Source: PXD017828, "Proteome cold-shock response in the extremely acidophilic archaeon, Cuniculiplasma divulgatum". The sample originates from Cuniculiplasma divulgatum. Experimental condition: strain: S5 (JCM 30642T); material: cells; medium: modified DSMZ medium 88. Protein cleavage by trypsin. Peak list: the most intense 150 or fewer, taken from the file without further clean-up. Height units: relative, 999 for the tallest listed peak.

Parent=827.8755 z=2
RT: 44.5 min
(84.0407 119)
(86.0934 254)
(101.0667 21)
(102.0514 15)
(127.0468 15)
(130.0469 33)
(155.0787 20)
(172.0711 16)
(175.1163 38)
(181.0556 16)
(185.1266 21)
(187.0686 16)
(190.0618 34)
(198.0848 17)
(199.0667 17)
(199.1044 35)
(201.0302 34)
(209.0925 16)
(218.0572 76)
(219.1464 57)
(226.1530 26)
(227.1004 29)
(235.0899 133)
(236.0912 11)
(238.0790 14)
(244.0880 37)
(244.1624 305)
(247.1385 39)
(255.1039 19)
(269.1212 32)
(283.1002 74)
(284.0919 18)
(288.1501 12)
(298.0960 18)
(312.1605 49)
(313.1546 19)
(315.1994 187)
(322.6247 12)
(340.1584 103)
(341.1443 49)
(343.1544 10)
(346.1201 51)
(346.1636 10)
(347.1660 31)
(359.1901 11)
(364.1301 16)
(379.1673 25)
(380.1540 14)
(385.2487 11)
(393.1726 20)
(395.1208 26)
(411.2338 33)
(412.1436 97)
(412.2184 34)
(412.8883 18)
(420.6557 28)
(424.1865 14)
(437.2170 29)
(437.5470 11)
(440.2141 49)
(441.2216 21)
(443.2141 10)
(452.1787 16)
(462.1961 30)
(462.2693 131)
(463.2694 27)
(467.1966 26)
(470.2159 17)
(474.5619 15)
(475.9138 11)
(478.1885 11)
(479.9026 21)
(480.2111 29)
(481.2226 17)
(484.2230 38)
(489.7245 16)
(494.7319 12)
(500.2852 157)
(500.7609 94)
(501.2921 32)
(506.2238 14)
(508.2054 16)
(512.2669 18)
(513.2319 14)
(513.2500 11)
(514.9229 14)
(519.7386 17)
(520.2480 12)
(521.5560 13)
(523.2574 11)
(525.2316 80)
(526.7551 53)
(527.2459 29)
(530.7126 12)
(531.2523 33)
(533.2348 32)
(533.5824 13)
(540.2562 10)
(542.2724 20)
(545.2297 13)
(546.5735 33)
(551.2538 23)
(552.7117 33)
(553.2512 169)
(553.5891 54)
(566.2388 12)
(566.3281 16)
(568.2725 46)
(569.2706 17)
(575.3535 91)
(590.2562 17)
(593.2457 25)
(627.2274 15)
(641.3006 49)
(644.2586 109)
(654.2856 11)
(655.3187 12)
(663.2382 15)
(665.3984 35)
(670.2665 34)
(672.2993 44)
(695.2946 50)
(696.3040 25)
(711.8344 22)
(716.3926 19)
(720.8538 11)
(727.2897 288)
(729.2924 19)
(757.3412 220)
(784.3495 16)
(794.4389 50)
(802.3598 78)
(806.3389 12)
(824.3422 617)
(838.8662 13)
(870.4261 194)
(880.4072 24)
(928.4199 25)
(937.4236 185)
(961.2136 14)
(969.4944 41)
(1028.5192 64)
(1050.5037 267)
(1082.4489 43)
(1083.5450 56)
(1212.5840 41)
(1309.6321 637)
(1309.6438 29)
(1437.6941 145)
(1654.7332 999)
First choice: GC[+57.0215]QPENVILC[+57.0215]HGDR - near certain, 99%
Modifications: carbamidomethylation on C2 and carbamidomethylation on C10 | Chemical formula: C66H107N23O23S2 | Precursor mass error: +0.8 ppm | Matched intensity: 22% | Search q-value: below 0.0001 | Protein: mRNA 3'-end processing factor (CSP5_0443, A0A1N5T3N1) | Position in protein: 368-381 | Measured neutral mass: 1653.736 Da
Peak identities:
  175.12 y(1)
  190.06 a(2)
  218.06 b(2)
  341.14 int. PEN
  346.12 b(3)
  347.17 y(3)
  440.21 int. PENV
  441.22 int. PENV M+1
  467.20 y(4)-NH3
  484.22 y(4)
  542.27 y(9)++
  627.23 y(5)-NH3
  644.26 y(5)
  655.32 y(11)++
  757.34 y(6)
  870.43 y(7)
  880.41 b(8)-H2O
  969.49 y(8)
  1083.55 y(9)
  1212.58 y(10)
  1309.63 y(11)
  1437.69 y(12)